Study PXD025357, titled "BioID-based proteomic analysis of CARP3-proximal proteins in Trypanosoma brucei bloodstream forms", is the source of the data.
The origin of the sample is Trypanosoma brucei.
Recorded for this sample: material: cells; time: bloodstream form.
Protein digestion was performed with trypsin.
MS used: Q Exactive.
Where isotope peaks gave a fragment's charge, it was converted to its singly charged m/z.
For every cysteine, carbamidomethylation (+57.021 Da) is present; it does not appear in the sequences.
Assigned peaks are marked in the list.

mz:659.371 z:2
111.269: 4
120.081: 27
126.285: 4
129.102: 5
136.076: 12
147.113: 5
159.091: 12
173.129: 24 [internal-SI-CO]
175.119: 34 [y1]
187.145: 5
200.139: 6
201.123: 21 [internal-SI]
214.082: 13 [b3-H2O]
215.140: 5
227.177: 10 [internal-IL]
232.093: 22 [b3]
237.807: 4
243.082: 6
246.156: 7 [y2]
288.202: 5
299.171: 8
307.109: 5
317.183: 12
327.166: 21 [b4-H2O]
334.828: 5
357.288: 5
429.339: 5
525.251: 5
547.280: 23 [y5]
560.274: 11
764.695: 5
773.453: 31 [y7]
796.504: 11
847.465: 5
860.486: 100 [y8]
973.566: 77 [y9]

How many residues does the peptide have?
Its length is 13 residues.

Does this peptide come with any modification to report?
The answer is no.

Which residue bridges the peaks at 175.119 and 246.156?
The spacing comes out at 71.037. That corresponds to alanine (A), residue mass 71.037.

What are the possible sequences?
  SGSILSILDSVAR [99%]

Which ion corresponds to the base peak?
The peak at m/z 860.486 comes from y8, that is, the last 8 residues (SILDSVAR), charge 1+.

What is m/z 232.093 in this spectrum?
The annotation at m/z 232.093 is b3, which stands for the first 3 residues (SGS), charge 1+.

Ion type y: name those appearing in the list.
y1, y2, y5, y7, y8 and y9.

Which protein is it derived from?
GPI inositol deacylase (Tb10.70.2420, Q38BC3), residues 334 to 346.